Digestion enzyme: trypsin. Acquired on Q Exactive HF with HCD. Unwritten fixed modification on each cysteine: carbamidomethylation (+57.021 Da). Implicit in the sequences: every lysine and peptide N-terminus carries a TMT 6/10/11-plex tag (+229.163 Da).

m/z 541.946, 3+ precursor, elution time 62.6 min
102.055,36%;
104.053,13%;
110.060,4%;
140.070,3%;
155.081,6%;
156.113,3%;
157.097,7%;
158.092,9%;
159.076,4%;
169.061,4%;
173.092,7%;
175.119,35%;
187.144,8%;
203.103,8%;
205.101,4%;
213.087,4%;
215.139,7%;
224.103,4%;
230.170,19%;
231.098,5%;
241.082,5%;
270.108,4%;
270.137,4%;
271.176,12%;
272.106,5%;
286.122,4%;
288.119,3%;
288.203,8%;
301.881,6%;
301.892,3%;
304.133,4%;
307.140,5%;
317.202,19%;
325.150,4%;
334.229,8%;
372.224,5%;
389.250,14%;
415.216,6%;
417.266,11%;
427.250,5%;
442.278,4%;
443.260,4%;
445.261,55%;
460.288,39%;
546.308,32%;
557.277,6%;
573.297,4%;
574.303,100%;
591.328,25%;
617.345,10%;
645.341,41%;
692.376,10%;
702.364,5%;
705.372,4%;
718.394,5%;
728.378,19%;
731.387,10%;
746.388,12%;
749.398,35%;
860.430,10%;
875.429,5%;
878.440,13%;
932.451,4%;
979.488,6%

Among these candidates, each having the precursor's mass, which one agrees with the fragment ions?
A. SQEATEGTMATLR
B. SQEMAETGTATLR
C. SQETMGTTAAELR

The answer is A. Matched ions (b and y): 16 for A, 7 for B and 5 for C.

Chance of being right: 99%
Annotation: b3 = 574.30 | b2 = 445.26 | b4 = 645.34 | y4 = 460.29 | E immonium = 102.06 | y1 = 175.12 | y7 = 749.40 | a3 = 546.31 | y5 = 591.33 | b5-H2O = 728.38 | b1 = 317.20 | whole tag = 230.17 | y3 = 389.25 | y8 = 878.44 | M immonium = 104.05 | b5 = 746.39 | y2-NH3 = 271.18 | a2 = 417.27 | y6 = 692.38 | a4 = 617.35 | y8-H2O = 860.43 | y7-H2O = 731.39 | y1-NH3 = 158.09 | int TE-CO = 203.10 | int TL-CO = 187.14 | y2 = 288.20 | int TL = 215.14 | int AT = 173.09 | y9 = 979.49 | b3-NH3 = 557.28 | int AT-H2O = 155.08 | int TE = 231.10 | a5 = 718.39 | b2-H2O = 427.25 | y3-NH3 = 372.22 | b6 = 875.43 | b7 = 932.45 | int GT = 159.08 | y4-NH3 = 443.26 | y4-H2O = 442.28 | int TE-H2O = 213.09 | int TMA-H2O = 286.12 | int TMA = 304.13 | int TEG-H2O = 270.11 | int TEG = 288.12